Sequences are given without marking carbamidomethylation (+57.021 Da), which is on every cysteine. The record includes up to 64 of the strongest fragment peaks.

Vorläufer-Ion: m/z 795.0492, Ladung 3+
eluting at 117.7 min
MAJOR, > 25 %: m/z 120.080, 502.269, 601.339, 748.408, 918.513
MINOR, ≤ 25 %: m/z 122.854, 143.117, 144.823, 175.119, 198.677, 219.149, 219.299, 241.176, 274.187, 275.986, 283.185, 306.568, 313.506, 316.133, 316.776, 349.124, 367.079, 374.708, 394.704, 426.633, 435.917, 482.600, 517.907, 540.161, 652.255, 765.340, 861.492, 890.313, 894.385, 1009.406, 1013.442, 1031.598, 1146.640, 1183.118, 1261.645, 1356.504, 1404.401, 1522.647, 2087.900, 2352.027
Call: DSFSSQIEDIDDIGIFVNNVR
Est. probability: 0.99
Share of listed intensity explained: 67%
Backbone bonds with an ion: 13 of 20
From protein: Stage II sporulation protein M (NVIE_020720, A0A060HT57)
Position in protein: 51-71
Order not fixed by the main ion series: D1-Q6
What each peak is:
immonium F 120.080
y1 175.119
y2 274.187
y6 2+ 374.708
y4 502.269
y5 601.339
b6 652.255
y6 748.408
b7 765.340
y7 861.492
b8 894.385
y8 918.513
b9 1009.406
y9 1031.598
y11 1261.645
b14 1522.647

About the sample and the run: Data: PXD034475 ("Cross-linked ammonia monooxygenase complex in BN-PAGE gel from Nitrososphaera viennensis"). The analysed material came from Nitrososphaera viennensis EN76. Recorded for this sample: strain: EN76; material: membrane protein complex (ammonia monooxygenase band); treatment: DSSO cross-linking; medium: freshwater medium with ammonium chloride and pyruvate, continuous culture; extract: DDM membrane extract, BN-PAGE band 7. Digestion protease: trypsin. Measured on Q Exactive HF (HCD).